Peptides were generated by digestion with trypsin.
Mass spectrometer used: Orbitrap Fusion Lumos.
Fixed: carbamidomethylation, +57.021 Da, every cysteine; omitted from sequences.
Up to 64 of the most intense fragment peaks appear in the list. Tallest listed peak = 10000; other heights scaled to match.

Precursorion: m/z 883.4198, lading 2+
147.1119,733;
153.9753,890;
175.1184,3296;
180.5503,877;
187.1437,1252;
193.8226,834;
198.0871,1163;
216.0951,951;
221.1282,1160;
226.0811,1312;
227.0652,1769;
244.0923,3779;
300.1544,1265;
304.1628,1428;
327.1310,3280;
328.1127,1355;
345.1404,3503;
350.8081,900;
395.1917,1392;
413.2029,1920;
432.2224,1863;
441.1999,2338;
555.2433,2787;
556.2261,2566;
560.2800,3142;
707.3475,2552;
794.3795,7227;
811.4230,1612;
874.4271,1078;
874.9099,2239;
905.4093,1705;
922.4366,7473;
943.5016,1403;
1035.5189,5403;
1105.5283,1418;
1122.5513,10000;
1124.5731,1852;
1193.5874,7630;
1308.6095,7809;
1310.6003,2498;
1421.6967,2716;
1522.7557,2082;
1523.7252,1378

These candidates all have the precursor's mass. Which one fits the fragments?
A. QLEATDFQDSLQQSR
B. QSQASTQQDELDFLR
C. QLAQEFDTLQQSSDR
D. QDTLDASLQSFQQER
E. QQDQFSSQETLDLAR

Answer: D

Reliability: very high, 99%
Peak annotations: y1 175.1184, y2 304.1628, y3 432.2224, y4 560.2800, y5 707.3475, y6 794.3795, y7 922.4366, y8 1035.5189, y9 1122.5513, y10 1193.5874, y11 1308.6095, y12 1421.6967, y13 1522.7557, b2 244.0923, b3 345.1404, y7-NH3 905.4093, y9-NH3 1105.5283, b2-H2O 226.0811, b2-NH3 227.0652, b3-H2O 327.1310, b3-NH3 328.1127, b4-NH3 441.1999, b5-H2O 555.2433, b5-NH3 556.2261, a2 216.0951, prec-NH3^2 874.9099, int LDA 300.1544